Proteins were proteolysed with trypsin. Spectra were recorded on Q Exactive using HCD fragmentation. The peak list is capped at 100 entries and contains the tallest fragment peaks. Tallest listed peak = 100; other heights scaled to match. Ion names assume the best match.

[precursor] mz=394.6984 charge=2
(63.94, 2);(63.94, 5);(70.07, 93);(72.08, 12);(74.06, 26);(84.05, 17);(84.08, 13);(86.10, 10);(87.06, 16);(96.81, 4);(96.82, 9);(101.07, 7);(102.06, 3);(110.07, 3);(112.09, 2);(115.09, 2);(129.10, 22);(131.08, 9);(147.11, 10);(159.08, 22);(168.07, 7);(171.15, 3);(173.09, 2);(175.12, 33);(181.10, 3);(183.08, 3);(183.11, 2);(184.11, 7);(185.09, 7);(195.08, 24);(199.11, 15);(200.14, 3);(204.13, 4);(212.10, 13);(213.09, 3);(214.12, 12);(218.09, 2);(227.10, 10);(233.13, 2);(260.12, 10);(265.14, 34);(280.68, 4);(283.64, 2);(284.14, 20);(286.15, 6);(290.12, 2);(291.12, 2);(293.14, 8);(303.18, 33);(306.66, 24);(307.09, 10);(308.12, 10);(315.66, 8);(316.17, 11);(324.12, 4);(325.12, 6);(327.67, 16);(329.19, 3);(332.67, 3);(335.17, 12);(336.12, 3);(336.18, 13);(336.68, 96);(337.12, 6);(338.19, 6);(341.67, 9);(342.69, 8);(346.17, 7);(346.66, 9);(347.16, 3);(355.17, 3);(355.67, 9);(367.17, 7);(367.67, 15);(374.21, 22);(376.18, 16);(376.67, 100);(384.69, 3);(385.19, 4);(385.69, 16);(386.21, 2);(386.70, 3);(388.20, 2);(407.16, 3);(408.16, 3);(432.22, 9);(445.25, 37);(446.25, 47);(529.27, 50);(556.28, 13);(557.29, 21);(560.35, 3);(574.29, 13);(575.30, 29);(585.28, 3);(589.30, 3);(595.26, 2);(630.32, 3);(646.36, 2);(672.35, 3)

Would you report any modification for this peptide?
No, none.

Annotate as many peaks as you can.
[(175.12, "y1"), (303.18, "y2"), (432.22, "y3"), (529.27, "y4"), (265.14, "y4 2+"), (630.32, "y5"), (315.66, "y5 2+"), (159.08, "b2"), (260.12, "b3"), (286.15, "y2-NH3"), (306.66, "y5-H2O 2+"), (335.17, "y6-H2O 2+"), (74.06, "a1"), (131.08, "a2"), (385.69, "p-H2O 2+"), (70.07, "Imm-P"), (84.05, "Imm-E-H2O"), (101.07, "Imm-Q"), (102.06, "Imm-E"), (112.09, "Imm-R-NH3")]

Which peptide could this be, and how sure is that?
TGTPEQR
Conf.: high

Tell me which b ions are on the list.
b2 and b3.